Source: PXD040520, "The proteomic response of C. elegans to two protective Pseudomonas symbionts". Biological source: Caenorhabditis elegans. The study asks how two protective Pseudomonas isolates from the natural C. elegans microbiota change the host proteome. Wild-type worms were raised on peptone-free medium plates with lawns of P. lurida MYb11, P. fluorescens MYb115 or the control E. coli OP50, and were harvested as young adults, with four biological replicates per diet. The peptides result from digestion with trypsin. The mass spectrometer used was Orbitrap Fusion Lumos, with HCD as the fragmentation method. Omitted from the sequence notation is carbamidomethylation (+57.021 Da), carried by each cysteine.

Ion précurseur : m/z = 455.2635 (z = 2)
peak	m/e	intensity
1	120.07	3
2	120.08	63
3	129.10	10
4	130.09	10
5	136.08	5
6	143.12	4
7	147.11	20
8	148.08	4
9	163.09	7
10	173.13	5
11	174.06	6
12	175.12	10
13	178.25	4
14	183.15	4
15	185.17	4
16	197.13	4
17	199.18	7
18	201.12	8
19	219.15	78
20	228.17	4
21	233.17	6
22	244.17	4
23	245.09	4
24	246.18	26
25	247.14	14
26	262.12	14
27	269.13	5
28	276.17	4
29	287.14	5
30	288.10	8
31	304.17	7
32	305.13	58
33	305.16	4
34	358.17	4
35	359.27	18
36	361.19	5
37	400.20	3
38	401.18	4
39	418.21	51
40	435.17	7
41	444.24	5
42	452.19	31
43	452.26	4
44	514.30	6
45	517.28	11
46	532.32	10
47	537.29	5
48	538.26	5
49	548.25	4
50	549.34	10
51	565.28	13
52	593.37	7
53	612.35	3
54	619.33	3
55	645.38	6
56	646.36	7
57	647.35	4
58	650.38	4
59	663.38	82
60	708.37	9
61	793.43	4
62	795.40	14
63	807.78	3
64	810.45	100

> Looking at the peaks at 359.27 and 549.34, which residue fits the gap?
The spacing comes out at 190.07. That corresponds to tryptophan (W) with oxidation to kynurenine, residue mass 190.07.

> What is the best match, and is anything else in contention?
VFNW(+3.99)LVK [probable, 90%]

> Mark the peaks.
- F immonium, 120.08
- y1-H2O, 129.10
- y1-NH3, 130.09
- y1, 147.11
- a2, 219.15
- y2-H2O, 228.17
- y2, 246.18
- b2, 247.14
- internal-FN, 262.12
- internal-W(+3.99)L-CO, 276.17
- internal-W(+3.99)L, 304.17
- internal-NW(+3.99), 305.13
- y3, 359.27
- b3, 361.19
- internal-NW(+3.99)L, 418.21
- internal-FNW(+3.99), 452.19
- internal-NW(+3.99)LV, 517.28
- y4-NH3, 532.32
- y4, 549.34
- internal-FNW(+3.99)L, 565.28
- y5-NH3, 646.36
- y5, 663.38
- y6-NH3, 793.43
- y6, 810.45

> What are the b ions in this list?
b2 and b3.

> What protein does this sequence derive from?
Myosin-4 (unc-54, P02566), residues 433 to 439.